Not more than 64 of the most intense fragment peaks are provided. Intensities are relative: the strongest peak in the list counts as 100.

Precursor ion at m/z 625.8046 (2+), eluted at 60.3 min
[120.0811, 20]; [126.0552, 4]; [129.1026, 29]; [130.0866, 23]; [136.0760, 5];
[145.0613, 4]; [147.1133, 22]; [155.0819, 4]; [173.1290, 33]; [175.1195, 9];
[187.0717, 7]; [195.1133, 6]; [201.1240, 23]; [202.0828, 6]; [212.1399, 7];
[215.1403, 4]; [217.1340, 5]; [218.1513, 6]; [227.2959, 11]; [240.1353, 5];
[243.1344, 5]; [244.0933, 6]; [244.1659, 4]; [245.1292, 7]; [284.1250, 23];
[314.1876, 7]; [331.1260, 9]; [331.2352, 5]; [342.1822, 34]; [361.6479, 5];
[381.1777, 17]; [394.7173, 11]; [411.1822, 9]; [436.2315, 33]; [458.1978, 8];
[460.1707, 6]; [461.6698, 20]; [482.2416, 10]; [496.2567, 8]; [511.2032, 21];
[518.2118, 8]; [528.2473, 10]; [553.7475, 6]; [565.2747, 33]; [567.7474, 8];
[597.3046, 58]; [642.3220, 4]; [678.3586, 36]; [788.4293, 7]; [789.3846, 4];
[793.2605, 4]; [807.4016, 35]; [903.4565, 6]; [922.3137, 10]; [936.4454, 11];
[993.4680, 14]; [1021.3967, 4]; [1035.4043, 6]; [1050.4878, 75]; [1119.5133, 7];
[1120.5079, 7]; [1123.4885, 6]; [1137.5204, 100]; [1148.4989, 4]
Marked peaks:
Imm-F	120.0811
internal-SG	145.0613
a(2)	173.1290
y(1)	175.1195
internal-GE	187.0717
b(2)	201.1240
internal-SGG	202.0828
internal-EL-CO	215.1403
b(3)-H2O	240.1353
internal-EL	243.1344
internal-GGE	244.0933
internal-SGGE	331.1260
y(4)	436.2315
y(5)	565.2747
y(6)	678.3586
y(7)-H2O	789.3846
y(7)	807.4016
y(8)	936.4454
y(9)	993.4680
y(10)	1050.4878
y(11)-H2O	1119.5133
y(11)-H2O M+1	1120.5079
y(11)	1137.5204
Possible identities:
#1 ISGGEELEGGFR [99%]
Modifications: none
Elemental formula: C53H83N15O20
Monoisotopic mass: 1249.5939 Da
Error: +0.6 ppm
Bonds covered: 9 of 11
Order not fixed by the main ion series: G9-F11

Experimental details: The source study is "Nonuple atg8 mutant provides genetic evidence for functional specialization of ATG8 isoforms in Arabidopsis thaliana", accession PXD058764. The specimen is from Arabidopsis thaliana. Conditions of this sample: strain: Col-0; material: seedlings, 7-day-old; extract: streptavidin pull-down of biotinylated proteins, on-bead trypsin digest. The proteins had been digested by trypsin. Measured on Orbitrap Exploris 480 (HCD).